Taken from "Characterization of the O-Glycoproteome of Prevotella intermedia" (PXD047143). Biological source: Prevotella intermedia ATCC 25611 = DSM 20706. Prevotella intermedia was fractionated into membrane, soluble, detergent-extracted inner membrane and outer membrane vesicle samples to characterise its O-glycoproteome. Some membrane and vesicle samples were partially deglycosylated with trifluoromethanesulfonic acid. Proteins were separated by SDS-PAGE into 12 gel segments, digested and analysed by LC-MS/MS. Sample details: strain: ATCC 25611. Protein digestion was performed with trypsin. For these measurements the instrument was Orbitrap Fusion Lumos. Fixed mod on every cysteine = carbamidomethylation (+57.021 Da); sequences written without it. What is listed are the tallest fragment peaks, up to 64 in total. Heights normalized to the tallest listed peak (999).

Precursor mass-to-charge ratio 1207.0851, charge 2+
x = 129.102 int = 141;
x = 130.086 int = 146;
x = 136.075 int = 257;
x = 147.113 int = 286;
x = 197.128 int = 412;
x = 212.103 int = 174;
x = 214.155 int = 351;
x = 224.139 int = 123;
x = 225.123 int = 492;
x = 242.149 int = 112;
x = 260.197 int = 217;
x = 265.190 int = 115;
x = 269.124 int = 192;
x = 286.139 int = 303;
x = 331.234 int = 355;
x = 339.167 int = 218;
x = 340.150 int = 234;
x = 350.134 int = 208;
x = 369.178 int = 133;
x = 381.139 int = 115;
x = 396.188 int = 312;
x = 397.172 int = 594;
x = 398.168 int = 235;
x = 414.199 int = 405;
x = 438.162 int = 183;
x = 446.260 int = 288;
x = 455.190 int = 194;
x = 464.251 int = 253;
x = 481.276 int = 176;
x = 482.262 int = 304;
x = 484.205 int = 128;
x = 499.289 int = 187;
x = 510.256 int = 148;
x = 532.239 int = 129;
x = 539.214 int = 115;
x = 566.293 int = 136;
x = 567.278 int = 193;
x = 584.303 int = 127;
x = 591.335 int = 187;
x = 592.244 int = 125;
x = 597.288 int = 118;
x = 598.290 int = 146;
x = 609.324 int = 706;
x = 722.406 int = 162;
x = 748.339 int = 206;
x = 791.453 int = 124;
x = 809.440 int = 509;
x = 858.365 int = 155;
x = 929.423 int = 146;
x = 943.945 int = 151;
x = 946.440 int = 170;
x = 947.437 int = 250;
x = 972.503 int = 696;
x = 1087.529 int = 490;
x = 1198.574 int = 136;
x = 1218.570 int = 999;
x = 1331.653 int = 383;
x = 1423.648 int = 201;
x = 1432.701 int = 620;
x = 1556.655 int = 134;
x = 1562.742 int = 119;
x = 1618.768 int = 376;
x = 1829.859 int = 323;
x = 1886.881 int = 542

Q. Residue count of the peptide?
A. Its length is 22 residues.

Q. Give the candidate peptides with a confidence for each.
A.
  QLDGLGPNGETIMDYSIYDAIK (confidence 99%)

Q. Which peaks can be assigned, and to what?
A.
y1 147.11
y2 260.20
y3 331.23
y4 446.26
y5 609.32
y6 722.41
y7 809.44
y8 972.50
y9 1087.53
y10 1218.57
y11 1331.65
y12 1432.70
y14 1618.77
y16 1829.86
y17 1886.88
y17++ 943.95
b2 242.15
b4 414.20
b6 584.30
y1-H2O 129.10
y1-NH3 130.09
b2-H2O 224.14
b2-NH3 225.12
b3-H2O 339.17
b3-NH3 340.15
b4-H2O 396.19
b4-NH3 397.17
b5-NH3 510.26
b6-H2O 566.29
b6-NH3 567.28
b14-H2O 1423.65
a2 214.16
precursor-NH3++ 1198.57
PN internal 212.10
GPN internal 269.12
LDG internal 286.14
YDA internal 350.13
PNGE internal 398.17
imm. Y 136.08

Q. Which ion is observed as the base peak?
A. m/z: 1218.570 | Ion: y10 | Description: the last 10 residues (MDYSIYDAIK), charge 1+